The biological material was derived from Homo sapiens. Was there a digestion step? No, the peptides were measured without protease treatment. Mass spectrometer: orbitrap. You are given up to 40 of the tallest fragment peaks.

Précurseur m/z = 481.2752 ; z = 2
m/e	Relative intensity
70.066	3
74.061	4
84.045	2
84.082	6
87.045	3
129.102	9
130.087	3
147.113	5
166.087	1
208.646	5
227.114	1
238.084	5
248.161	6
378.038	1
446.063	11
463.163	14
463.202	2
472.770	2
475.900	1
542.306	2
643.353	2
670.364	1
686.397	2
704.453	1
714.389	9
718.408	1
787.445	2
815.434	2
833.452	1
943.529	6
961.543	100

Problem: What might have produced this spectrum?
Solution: SRIGQTATK
Match confidence: almost certain, 99%

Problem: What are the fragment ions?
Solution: 147.113 y1 +K, 248.161 y2 +T, 718.408 y7, 542.306 b5, 643.353 b6 +T, 714.389 b7 +A, 815.434 b8 +T, 129.102 y1-H2O, 130.087 y1-NH3, 227.114 b2-NH3, 686.397 a7, 787.445 a8, 961.543 prec, 74.061 imm. T, 84.045 imm. Q-NH3, 84.082 imm. K-NH3

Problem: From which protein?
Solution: Protein kinase C epsilon type (PRKCE, Q02156), residues 49 to 57.